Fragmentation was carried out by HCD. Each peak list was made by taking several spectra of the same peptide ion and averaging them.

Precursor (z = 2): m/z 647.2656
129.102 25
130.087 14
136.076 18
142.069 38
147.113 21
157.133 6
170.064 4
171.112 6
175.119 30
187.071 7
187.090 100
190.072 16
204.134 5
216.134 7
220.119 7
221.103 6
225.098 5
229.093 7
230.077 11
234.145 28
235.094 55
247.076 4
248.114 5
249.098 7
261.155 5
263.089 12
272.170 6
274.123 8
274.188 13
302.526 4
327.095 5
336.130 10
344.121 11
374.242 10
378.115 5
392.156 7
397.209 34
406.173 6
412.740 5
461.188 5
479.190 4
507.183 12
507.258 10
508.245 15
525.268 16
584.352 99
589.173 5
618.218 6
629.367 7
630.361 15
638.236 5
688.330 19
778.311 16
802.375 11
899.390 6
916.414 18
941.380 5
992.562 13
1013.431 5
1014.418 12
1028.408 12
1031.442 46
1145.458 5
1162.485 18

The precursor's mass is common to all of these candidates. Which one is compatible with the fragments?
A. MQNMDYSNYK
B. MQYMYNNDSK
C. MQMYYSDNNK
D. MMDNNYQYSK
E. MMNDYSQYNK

D, which is MMDNNYQYSK. The matched b and y ions number 2 for A, 3 for B, 3 for C, 11 for D and 6 for E.

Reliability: 99%
Fragment ions: 129.102 = y1-H2O; 130.087 = y1-NH3; 136.076 = imm. Y; 147.113 = y1; 216.134 = y2-H2O; 229.093 = int(NN); 230.077 = int(DN); 234.145 = y2; 235.094 = a2; 247.076 = int(MD); 263.089 = b2; 344.121 = int(DNN); 378.115 = b3; 392.156 = int(NNY); 397.209 = y3; 406.173 = int(NYQ); 507.183 = int(DNNY); 507.258 = y4-H2O; 508.245 = y4-NH3; 525.268 = y4; 589.173 = b5-NH3; 688.330 = y5; 802.375 = y6; 899.390 = y7-NH3; 916.414 = y7; 1013.431 = y8-H2O; 1014.418 = y8-NH3; 1031.442 = y8; 1145.458 = y9-NH3; 1162.485 = y9